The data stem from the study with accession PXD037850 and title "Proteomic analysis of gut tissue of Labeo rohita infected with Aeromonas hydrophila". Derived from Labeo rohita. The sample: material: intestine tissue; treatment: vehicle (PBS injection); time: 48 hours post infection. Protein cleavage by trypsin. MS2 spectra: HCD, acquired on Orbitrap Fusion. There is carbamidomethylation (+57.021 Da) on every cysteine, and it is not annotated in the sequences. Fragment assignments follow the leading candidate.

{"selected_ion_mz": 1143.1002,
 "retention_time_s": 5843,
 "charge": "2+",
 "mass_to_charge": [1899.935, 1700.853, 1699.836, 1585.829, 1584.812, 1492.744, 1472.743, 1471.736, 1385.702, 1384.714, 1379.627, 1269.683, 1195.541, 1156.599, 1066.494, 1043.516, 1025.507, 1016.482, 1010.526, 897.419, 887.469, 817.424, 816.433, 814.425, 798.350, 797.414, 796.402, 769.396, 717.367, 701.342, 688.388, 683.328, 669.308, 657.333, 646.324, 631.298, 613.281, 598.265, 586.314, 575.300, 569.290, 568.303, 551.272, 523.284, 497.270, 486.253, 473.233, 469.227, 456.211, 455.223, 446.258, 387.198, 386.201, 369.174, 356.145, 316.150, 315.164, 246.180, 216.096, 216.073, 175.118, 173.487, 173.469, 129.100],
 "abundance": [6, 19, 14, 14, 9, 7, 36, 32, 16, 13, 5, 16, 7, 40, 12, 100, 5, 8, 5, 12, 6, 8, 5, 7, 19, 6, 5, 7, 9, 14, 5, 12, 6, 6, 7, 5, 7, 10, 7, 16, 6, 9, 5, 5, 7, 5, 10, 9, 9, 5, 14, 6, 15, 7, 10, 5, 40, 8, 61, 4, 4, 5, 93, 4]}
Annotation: 246.180 -> y2+ | 446.258 -> y4+ | 575.300 -> y5+ | 688.388 -> y6+ | 817.424 -> y7+ | 1043.516 -> y9+ | 1156.599 -> y10+ | 1269.683 -> y11+ | 1384.714 -> y12+ | 1471.736 -> y13+ | 1584.812 -> y14+ | 1699.836 -> y15+ | 216.096 -> b2+ | 315.164 -> b3+ | 386.201 -> b4+ | 473.233 -> b5+ | 586.314 -> b6+ | 701.342 -> b7+ | 814.425 -> b8+ | 1016.482 -> b10+ | 129.100 -> y1-H2O+ | 1025.507 -> y9-H2O+ | 369.174 -> b4-NH3+ | 455.223 -> b5-H2O+ | 456.211 -> b5-NH3+ | 568.303 -> b6-H2O+ | 569.290 -> b6-NH3+ | 683.328 -> b7-H2O+ | 316.150 -> internal SLD | 356.145 -> internal PEE | 469.227 -> internal LPEE | 598.265 -> internal PEEIE | 669.308 -> internal PEEIEA | 1472.743 -> y13+ M+1 | 1700.853 -> y15+ M+1
Interpretation: TNVASLDLSDILPEEIEAEVK
Certainty: high, 90%
Mods: none
Mass error: +7.5 ppm
Bond coverage: 16 of 20
From protein: Nucleolar protein 58 (H4Q32_011804, A0ABQ8MKC3)
Measured neutral mass: 2284.186 Da
Residues whose order the peaks leave open: T1-N2, P13-E14, A18-E19, V20-K21